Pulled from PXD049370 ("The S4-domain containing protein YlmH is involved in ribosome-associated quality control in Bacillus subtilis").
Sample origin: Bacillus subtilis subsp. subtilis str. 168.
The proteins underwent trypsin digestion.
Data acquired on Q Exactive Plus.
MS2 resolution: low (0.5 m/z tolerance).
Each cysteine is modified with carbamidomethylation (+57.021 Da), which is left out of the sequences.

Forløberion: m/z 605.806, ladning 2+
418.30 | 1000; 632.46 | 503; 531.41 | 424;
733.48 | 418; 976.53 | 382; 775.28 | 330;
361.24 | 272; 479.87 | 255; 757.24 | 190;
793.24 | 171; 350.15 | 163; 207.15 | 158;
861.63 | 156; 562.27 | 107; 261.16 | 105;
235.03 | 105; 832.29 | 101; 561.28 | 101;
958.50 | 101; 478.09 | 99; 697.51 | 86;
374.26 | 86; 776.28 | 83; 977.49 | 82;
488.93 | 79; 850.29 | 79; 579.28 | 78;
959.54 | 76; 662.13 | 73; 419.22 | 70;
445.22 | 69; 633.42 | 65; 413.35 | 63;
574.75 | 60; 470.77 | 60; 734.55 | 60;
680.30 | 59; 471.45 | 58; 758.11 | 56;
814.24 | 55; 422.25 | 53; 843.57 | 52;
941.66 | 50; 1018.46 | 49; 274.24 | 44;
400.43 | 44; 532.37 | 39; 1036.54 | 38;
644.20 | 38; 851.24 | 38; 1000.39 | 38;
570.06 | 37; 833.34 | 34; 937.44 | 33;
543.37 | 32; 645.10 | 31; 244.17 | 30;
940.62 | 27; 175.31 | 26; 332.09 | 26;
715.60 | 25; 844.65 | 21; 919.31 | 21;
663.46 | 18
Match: SFDQTTIGSVR [99%]
Modifications: none; Calculated mass: 1209.5990 Da; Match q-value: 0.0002; Organism: Bacillus subtilis; Precursor neutral mass: 1209.597 Da
Fragment annotation:
ion	m/z
y(1)	175.31
a(2)	207.15
b(2)	235.03
y(2)	274.24
b(3)-H2O	332.09
b(3)	350.15
y(3)	361.24
y(4)	418.30
y(4) 13C	419.22
b(4)	478.09
y(9)-H2O 2+	479.87
y(9) 2+	488.93
y(5)	531.41
y(5) 13C	532.37
b(5)-H2O	561.28
b(5)-NH3 or y(10) 2+	562.27
b(5)	579.28
y(6)	632.46
y(6) 13C	633.42
b(6)-NH3	663.46
b(6)	680.30
y(7)	733.48
y(7) 13C	734.55
b(7)-H2O	775.28
b(7)-H2O 13C	776.28
b(7)	793.24
b(8)-H2O	832.29
y(8)-H2O	843.57
y(8)-H2O 13C	844.65
b(8)	850.29
b(8) 13C	851.24
y(8)	861.63
b(9)-H2O	919.31
b(9)	937.44
y(9)-H2O	958.50
y(9)	976.53
y(9) 13C	977.49
b(10)-H2O	1018.46
b(10)	1036.54